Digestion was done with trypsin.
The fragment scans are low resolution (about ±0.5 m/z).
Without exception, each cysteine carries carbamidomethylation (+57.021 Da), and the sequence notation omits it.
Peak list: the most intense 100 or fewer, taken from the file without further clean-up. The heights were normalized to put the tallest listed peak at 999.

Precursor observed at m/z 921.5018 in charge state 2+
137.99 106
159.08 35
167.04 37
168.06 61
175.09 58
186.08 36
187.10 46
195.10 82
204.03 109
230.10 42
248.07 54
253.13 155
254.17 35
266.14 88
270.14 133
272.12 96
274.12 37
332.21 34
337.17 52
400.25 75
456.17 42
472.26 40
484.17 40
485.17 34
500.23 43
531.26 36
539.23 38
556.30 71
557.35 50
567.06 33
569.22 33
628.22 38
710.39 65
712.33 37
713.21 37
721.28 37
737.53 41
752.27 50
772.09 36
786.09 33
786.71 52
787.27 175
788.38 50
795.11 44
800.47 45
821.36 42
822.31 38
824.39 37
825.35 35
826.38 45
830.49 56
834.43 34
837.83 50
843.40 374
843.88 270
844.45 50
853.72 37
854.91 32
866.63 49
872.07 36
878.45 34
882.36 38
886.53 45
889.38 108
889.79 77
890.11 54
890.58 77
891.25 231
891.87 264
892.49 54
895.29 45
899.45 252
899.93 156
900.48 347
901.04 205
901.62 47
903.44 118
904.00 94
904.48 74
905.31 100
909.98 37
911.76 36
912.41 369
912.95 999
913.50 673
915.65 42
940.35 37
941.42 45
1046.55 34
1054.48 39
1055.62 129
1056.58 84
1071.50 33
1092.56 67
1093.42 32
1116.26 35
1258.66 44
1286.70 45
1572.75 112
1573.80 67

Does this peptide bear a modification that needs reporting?
No modifications to list.

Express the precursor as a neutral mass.
It comes to 1840.989 Da, via (m/z − 1.00728) × 2.

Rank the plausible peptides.
LRPVAAEVYGTERQPR
ID confidence: 98%

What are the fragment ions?
175.09 is y1; 253.13 is b2-NH3; 270.14 is b2; 272.12 is y2; 400.25 is y3; 539.23 is y4-NH3; 556.30 is y4; 737.53 is b7; 787.27 is y14²⁺; 826.38 is y7-NH3; 843.40 is y7; 912.95 is parent-H2O²⁺; 1056.58 is b10; 1258.66 is a12; 1286.70 is b12; 1572.75 is y14; 1573.80 is y14 M+1